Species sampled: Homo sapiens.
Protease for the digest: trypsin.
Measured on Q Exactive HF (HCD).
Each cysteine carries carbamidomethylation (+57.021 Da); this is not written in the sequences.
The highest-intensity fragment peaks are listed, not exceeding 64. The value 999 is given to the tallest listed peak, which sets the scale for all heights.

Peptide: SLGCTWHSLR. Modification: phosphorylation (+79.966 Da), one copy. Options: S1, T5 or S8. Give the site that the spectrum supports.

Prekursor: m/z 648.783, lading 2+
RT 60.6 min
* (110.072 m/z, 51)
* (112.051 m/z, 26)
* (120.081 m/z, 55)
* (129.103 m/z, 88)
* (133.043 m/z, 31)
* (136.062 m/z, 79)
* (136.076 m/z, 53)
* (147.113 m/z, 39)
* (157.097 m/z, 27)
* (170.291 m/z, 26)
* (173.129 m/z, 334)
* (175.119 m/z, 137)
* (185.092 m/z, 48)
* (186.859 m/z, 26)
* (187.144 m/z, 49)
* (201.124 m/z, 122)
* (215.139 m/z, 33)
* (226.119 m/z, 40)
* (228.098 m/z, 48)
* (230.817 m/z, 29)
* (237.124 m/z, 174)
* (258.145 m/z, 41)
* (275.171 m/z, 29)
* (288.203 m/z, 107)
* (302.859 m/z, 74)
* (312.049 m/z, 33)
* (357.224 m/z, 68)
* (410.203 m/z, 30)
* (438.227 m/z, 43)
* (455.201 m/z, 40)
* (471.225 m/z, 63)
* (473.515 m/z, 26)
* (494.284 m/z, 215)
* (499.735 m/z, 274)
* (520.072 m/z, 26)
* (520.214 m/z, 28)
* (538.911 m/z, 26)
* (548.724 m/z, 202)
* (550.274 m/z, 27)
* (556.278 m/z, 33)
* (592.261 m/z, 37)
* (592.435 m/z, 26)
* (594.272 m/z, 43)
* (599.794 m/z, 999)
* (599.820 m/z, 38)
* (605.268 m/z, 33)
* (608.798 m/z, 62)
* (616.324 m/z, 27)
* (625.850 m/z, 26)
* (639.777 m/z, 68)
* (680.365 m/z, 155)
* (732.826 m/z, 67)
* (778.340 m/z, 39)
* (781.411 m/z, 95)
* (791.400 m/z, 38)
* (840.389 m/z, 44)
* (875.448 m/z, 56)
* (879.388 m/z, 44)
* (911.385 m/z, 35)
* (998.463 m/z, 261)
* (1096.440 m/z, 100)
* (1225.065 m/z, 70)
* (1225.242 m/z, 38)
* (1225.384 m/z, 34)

The site is S8: SLGCTWHS(+79.97)LR. Looking at y3 at 455.201, y4 at 592.261 and y5 at 778.340, the match is with S8, not with T5. The ion evidence from b2 at 201.124, y8++ at 548.724 and y8 at 1096.440 matches a modified S8 and not a modification on S1.

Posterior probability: 99%
Peak assignments: 110.072 = immonium H; 133.043 = immonium C(cam); 173.129 = a2; 175.119 = y1; 201.124 = b2; 258.145 = b3; 288.203 = y2; 357.224 = y3-H3PO4; 455.201 = y3; 471.225 = y7-H3PO4++; 494.284 = y4-H3PO4; 499.735 = y8-H3PO4++; 520.214 = y7++; 548.724 = y8++; 556.278 = y9-H3PO4++; 592.261 = y4; 599.794 = precursor-H3PO4++; 605.268 = y9++; 639.777 = precursor-H2O++; 680.365 = y5-H3PO4; 778.340 = y5; 781.411 = y6-H3PO4; 879.388 = y6; 911.385 = b8-H3PO4; 998.463 = y8-H3PO4; 1096.440 = y8